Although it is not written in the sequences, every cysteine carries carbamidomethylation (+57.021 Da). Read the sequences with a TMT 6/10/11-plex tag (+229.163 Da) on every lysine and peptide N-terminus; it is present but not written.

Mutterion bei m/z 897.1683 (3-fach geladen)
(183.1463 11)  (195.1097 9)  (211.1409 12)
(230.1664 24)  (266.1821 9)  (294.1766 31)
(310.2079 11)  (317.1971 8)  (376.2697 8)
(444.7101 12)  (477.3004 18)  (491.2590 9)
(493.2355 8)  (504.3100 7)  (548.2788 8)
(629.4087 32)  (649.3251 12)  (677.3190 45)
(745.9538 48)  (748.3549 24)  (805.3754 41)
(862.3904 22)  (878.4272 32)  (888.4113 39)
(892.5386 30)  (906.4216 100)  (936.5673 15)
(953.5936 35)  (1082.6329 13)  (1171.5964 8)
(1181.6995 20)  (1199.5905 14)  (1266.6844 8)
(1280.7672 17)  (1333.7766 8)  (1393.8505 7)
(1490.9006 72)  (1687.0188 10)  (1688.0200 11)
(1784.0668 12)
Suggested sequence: SSSGEAGTPPVPIVVEPARPGVK (prob. 0.99)
PTMs: only the fixed ones
Precursor mass error: -14.3 ppm
Bonds covered: 16 of 22
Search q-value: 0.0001
From protein: Microtubule-associated serine/threonine-protein kinase 1 (Mast1, Q9R1L5)
Taxon: Mus musculus
Observed mass: 2688.483 Da
Residues whose order the peaks leave open: P10-V11, P17-R19, P20-V22
Annotation: y1 = 376.2697 | y4 = 629.4087 | y7 = 953.5936 | y7^2 = 477.3004 | y8 = 1082.6329 | y9 = 1181.6995 | y10 = 1280.7672 | y11 = 1393.8505 | y12 = 1490.9006 | y12^2 = 745.9538 | y14 = 1687.0188 | y15 = 1784.0668 | y15^2 = 892.5386 | b1 = 317.1971 | b3 = 491.2590 | b4 = 548.2788 | b5 = 677.3190 | b6 = 748.3549 | b7 = 805.3754 | b8 = 906.4216 | b11 = 1199.5905 | y7-NH3 = 936.5673 | b8-H2O = 888.4113 | a5 = 649.3251 | a8 = 878.4272 | a11 = 1171.5964 | internal-PI-CO = 183.1463 | internal-PP = 195.1097 | internal-PI = 211.1409 | internal-PPV = 294.1766 | internal-VPI = 310.2079 | internal-PPVPI = 504.3100 | tag ion = 230.1664 | y14 13C = 1688.0200

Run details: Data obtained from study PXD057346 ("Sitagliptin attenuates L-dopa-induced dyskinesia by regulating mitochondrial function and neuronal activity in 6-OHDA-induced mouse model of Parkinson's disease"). The sample was sourced from Mus musculus. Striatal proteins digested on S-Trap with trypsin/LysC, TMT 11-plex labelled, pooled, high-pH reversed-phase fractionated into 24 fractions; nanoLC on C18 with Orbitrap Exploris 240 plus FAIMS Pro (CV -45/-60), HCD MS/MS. Experimental condition: run type: fraction series; material: striatum; mixed conditions: vehicle + L-dopa and sitagliptin + L-dopa; fraction: fraction 01. Digestion enzyme: trypsin. Fragmentation by HCD; spectra measured on Orbitrap Exploris 240.